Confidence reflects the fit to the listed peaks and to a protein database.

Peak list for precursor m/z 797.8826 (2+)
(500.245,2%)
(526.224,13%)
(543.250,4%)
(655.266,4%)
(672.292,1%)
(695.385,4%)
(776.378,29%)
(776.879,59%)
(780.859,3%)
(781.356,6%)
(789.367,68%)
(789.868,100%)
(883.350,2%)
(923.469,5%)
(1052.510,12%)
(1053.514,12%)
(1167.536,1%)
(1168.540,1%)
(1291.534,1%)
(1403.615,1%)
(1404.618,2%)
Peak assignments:
m/z 526.22: b4-NH3
m/z 543.25: b4
m/z 655.27: b5-NH3
m/z 672.29: b5
m/z 695.39: y5
m/z 789.37: parent-NH3^2
m/z 789.87: parent-NH3^2 iso1
m/z 883.35: b7-NH3
m/z 923.47: y7
m/z 1052.51: y8
m/z 1053.51: y8 iso1
m/z 1167.54: y9
m/z 1168.54: y9 iso1
m/z 1403.62: b11-NH3
Possible identities:
1. [Carbamyl]-VREDENNPFYLR [40%]
2. another sequence or form [60%]
Observed mass: 1593.751 Da

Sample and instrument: The digest was prepared with trypsin. Peptides were fragmented with CID and the spectra were recorded on LTQ Orbitrap.